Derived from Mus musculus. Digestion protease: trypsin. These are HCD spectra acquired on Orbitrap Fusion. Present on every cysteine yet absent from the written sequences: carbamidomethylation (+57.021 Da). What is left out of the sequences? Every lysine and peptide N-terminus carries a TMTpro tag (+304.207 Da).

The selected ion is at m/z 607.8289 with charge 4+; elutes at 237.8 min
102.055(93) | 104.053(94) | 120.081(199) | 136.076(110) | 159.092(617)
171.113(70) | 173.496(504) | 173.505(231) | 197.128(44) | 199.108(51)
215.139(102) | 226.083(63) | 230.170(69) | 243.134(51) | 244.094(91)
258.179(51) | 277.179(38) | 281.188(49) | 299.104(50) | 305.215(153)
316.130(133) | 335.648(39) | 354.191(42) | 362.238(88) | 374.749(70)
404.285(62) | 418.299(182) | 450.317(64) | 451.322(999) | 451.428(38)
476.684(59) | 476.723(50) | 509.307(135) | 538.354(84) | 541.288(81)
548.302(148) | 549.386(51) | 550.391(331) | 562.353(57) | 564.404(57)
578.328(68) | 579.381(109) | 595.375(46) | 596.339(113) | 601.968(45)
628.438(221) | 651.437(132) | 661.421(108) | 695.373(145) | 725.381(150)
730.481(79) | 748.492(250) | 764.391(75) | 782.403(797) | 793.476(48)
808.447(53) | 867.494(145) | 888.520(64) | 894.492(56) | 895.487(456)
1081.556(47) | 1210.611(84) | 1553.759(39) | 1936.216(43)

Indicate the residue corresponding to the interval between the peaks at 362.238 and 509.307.
Peak-to-peak difference 147.069; matches phenylalanine (F), residue mass 147.068.

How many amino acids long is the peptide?
16 amino acid residues.

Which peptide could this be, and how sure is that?
GFSEGLWEIENNPTVK
Reliability: 99%

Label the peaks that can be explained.
451.322 (y1) | 782.403 (b5) | 159.092 (imm. W) | 895.487 (b6) | 550.391 (y2) | 748.492 (y4) | 120.081 (imm. F) | 305.215 (cleaved tag) | 725.381 (b4) | 867.494 (a6) | 509.307 (b2) | 316.130 (internal WE) | 651.437 (y3) | 596.339 (b3) | 215.139 (internal EI-CO) | 102.055 (imm. E) | 244.094 (internal EN) | 362.238 (b1) | 1210.611 (b8) | 730.481 (y4-H2O) | 764.391 (b5-H2O) | 374.749 (y4++) | 171.113 (internal GL) | 578.328 (b3-H2O) | 226.083 (internal EN-H2O) | 243.134 (internal EI) | 199.108 (internal PT)

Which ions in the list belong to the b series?
b1, b2, b3, b4, b5, b6 and b8.

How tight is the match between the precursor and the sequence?
Expected m/z 607.8306; deviation -2.7 ppm.